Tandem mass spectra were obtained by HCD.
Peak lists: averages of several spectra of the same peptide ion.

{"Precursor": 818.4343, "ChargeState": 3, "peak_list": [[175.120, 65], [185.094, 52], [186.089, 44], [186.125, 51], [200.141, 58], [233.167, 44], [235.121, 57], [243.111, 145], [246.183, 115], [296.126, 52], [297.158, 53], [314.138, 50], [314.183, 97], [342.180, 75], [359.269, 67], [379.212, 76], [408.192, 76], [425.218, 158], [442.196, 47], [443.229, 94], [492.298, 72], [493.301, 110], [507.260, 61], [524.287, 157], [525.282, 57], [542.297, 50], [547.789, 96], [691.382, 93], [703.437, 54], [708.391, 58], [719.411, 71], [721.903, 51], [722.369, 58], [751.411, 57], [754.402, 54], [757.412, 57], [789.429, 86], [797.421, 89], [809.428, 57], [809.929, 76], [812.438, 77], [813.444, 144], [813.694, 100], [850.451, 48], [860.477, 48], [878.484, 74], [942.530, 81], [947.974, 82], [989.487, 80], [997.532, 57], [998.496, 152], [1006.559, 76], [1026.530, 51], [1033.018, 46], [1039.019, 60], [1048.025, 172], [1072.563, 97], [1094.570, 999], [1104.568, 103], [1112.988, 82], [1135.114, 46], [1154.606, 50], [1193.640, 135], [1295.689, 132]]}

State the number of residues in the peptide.
Peptide length = 22 residues.

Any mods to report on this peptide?
No modifications to list.

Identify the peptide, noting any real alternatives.
SPEQQKVVDRLTPDADDTVLVK (almost certain)

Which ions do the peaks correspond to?
1048.025 is b19²⁺, 998.496 is b18²⁺, 246.183 is y2, 1104.568 is b20²⁺, 1072.563 is y10, 691.382 is b12²⁺, 797.421 is b7, 789.429 is y21³⁺, 947.974 is b17²⁺, 942.530 is y17²⁺, 989.487 is b18-H2O²⁺, 812.438 is precursor-H2O³⁺, 1006.559 is y18²⁺, 878.484 is y16²⁺, 359.269 is y3, 1039.019 is b19-H2O²⁺, 296.126 is b3-H2O, 185.094 is b2, 721.903 is y13²⁺, 314.138 is b3, 860.477 is y8, 442.196 is b4, 1135.114 is y20²⁺